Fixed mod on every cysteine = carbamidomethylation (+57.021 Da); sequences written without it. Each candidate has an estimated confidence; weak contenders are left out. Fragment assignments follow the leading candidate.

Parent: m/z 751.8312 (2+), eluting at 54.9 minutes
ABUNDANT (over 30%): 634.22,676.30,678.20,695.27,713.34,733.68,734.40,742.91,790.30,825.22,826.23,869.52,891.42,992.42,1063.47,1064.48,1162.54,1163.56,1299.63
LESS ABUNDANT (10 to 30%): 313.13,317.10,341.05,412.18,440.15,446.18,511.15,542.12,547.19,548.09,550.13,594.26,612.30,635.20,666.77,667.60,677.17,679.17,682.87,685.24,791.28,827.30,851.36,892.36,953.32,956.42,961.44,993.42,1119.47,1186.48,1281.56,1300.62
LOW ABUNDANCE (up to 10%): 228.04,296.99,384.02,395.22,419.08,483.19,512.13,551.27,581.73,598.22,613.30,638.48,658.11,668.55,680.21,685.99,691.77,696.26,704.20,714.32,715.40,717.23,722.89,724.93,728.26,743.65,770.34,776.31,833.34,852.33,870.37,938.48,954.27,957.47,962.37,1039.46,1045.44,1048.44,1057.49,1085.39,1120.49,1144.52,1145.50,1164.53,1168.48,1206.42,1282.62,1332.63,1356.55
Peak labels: 296.99 = y2+ +YD | 384.02 = y3+ +S | 542.12 = y5+ +SA | 728.26 = y6+ +W | 825.22 = y7+ +P | 953.32 = y8+ +Q | 550.13 = b5+ | 678.20 = b6+ +Q | 961.44 = b8+ +PW | 1048.44 = b9+ +S | 1119.47 = b10+ +A | 1206.42 = b11+ +S | 419.08 = b4-H2O+ | 742.91 = precursor-H2O++ | 551.27 = b5+ M+1 | 679.17 = b6+ M+1 | 826.23 = y7+ M+1 | 954.27 = y8+ M+1 | 962.37 = b8+ M+1 | 1120.49 = b10+ M+1
Assignment: HDPSLQPWSASYD
Confidence in the match: 99%
Modified residues: none
Elemental formula: C67H91N17O23
Bond coverage: 7 of 12
Measured neutral mass: 1501.648 Da

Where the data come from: Enzyme used for proteolysis: trypsin. The fragments were produced by CID. MS2 resolution: low (0.5 m/z tolerance).